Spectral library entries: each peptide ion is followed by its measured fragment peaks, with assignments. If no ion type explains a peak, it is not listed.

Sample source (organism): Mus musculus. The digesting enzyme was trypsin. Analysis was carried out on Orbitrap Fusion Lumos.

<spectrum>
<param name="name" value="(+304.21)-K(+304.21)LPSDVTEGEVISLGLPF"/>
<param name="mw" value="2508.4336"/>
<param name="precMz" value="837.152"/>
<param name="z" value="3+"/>
<Mz>120.080 173.128 183.112 187.071 201.123 229.118 231.097 258.144 263.138 305.214 369.261 737.514 850.599 1034.684 1149.710 1248.778 1331.815 1349.825 1450.873 1460.857 1478.868 1535.889 1636.936 1646.920 1664.931 1736.003 1745.986 1763.999 1877.084 1946.104 1964.113</Mz>
<intensity>4 3 2 2 4 2 1 1 42 3 1 5 11 3 27 19 7 17 3 3 18 24 17 4 100 4 2 33 3 9 2</intensity>
<annotation>"imm F" "internal VT-CO" "internal VT-H2O" "internal EG" "internal VT" "internal EV" "internal TE" "internal SLG" "y2" "tag ion" "b1 2+" "b1" "b2" "b4" "b5" "b6" "b7-H2O" "b7" "a8" "b8-H2O" "b8" "b9" "a10" "b10-H2O" "b10" "a11" "b11-H2O" "b11" "b12" "b13-H2O" "b13"</annotation>
</spectrum>
Posterior probability: 99%

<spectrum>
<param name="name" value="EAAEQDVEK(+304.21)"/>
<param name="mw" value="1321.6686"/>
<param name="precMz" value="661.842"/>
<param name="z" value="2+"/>
<Mz>115.086 143.081 173.092 183.076 201.087 216.097 240.097 244.092 254.113 258.108 272.124 305.214 311.134 329.145 355.124 373.135 383.155 401.165 444.172 451.319 452.756 562.351 580.361 679.429 776.446 794.455 905.486 922.514</Mz>
<intensity>3 6 44 18 84 3 33 24 17 13 23 20 5 8 27 7 12 4 8 88 8 27 100 44 5 37 16 8</intensity>
<annotation>"internal AA-CO" "internal AA" "a2" "b2-H2O" "b2" "internal QD-CO" "internal EQ-H2O" "internal QD" "b3-H2O" "internal EQ" "b3" "tag ion" "internal AEQ-H2O" "internal AEQ" "internal EQD-H2O" "internal EQD" "b4-H2O" "b4" "internal AEQD" "y1" "y5-H2O 2+" "y2-H2O" "y2" "y3" "y4-H2O" "y4" "y5-NH3" "y5"</annotation>
</spectrum>
Posterior probability: 99%

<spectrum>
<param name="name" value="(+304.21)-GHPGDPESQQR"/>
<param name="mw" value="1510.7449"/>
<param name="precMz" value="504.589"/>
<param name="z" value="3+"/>
<Mz>110.071 158.092 175.119 270.108 305.214 362.236 471.299 499.294 518.267 647.309 727.339 744.361 768.393 916.408 1013.460</Mz>
<intensity>35 9 36 29 19 35 31 51 19 12 5 100 14 14 11</intensity>
<annotation>"imm H" "y1-NH3" "y1" "internal PGD" "tag ion" "b1" "a2" "b2" "y4" "y5" "y6-NH3" "y6" "b5" "y8" "y9"</annotation>
</spectrum>
Posterior probability: 99%